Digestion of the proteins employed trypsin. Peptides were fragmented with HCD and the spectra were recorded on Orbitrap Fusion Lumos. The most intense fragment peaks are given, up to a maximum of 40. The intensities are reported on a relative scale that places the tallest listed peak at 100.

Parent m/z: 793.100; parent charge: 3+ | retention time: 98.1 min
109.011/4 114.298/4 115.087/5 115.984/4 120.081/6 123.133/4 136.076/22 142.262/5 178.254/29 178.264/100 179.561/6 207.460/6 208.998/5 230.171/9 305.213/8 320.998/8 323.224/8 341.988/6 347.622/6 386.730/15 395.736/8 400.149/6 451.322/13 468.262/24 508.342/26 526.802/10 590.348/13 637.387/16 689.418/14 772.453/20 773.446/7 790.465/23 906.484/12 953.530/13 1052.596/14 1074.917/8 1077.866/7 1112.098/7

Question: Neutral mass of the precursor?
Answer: 2376.278 Da, obtained as 3 × (m/z − 1.00728).

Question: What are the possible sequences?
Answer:
#1 [TMTpro]-VGEVTYVELLM[Oxidation]DAEGK[TMTpro] (confidence 99%)

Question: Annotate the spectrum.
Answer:
- y2+, 508.34
- b5+, 790.47
- immonium Y, 136.08
- b5-H2O+, 772.45
- y3+, 637.39
- b7+, 1052.60
- b4+, 689.42
- b3+, 590.35
- y1+, 451.32
- b6+, 953.53
- y6-CH4SO+, 906.48
- intact tag, 305.21